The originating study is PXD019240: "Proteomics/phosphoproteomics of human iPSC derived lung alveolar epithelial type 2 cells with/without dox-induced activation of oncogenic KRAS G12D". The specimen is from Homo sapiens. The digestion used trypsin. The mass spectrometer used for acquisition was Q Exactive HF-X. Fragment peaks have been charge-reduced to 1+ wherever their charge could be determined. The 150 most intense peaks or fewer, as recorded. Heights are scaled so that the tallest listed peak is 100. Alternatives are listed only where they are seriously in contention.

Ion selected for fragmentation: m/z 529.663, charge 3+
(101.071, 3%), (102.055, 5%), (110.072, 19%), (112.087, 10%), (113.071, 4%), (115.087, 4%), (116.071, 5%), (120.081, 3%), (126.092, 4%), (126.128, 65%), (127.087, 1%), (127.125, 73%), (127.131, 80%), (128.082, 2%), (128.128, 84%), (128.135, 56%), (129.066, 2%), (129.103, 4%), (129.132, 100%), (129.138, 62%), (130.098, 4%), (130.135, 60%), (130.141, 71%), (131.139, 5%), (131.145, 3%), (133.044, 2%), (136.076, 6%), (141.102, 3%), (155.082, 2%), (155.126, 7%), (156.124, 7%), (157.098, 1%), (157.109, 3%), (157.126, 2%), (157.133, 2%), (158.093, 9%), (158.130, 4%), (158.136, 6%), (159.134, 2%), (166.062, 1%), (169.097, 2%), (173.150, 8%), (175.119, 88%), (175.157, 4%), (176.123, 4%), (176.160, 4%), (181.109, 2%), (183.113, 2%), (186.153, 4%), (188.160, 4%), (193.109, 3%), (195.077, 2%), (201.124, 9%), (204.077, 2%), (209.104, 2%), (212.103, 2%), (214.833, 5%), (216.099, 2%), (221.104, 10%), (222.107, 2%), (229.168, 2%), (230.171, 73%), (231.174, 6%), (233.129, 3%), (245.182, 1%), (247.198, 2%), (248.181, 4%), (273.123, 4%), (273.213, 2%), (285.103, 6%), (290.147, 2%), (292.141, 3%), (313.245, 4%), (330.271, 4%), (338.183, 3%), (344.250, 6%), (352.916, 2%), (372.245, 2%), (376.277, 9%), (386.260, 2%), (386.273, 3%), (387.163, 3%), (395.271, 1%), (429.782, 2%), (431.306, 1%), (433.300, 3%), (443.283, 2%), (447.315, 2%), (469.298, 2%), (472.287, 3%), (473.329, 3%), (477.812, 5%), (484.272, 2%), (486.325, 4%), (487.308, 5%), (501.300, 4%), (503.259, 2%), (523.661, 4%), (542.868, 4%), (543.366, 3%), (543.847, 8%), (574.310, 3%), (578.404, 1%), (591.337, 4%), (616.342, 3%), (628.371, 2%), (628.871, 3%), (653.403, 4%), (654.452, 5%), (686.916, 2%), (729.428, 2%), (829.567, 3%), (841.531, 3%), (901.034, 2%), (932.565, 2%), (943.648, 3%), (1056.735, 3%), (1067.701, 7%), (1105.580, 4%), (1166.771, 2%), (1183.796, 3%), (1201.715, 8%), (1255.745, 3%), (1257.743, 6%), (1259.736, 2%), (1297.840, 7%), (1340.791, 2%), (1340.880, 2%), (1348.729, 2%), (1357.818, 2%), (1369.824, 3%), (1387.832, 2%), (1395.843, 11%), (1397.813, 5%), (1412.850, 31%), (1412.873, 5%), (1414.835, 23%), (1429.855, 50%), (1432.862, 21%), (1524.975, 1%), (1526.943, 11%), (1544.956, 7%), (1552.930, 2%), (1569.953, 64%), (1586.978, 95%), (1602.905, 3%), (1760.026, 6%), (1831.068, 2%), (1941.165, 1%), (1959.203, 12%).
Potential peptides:
  [+229.1629]-RDK[+229.1629]IIVNDR: 0.99
Mods: a TMT 6/10/11-plex tag on the N-terminus and a TMT 6/10/11-plex tag on K3 | Calculated monoisotopic mass: 1585.9670 Da | Explained intensity: 65% | Bond coverage: 8 of 8 | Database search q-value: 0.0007 | Source protein: RNA-splicing ligase RtcB homolog (RTCB, Q9Y3I0) | Position in protein: 283-291 | Protein's organism: Homo sapiens | Precursor neutral mass: 1585.967 Da | Residues the ladder does not order: none
Identified fragments:
129.132: reporter ion
1586.978: p
175.119: y(1)
128.128: reporter ion
127.131: reporter ion
127.125: reporter ion
230.171: intact tag
130.141: reporter ion
126.128: reporter ion
129.138: reporter ion
130.135: reporter ion
128.135: reporter ion
1395.843: b(8)-NH3
112.087: R-NH3 immonium
158.093: y(1)-NH3
1201.715: y(8)
543.847: y(7)++
1297.840: b(7)
1067.701: b(5)-NH3
231.174: intact tag 13C
1412.873: b(8)
477.812: b(4)-NH3++
131.139: reporter ion
501.300: b(2)
176.123: y(1) 13C
542.868: b(5)++
523.661: p-H2O+++
273.123: y(2)-NH3
486.325: b(4)++
841.531: b(3)-NH3
616.342: y(5)
131.145: reporter ion
543.366: b(5)++ 13C
157.109: y(1)-H2O
1183.796: b(6)
386.273: b(1)
387.163: y(3)-NH3
484.272: b(2)-NH3
1166.771: b(6)-NH3
503.259: y(4)
729.428: y(6)
429.782: b(3)++
290.147: y(2)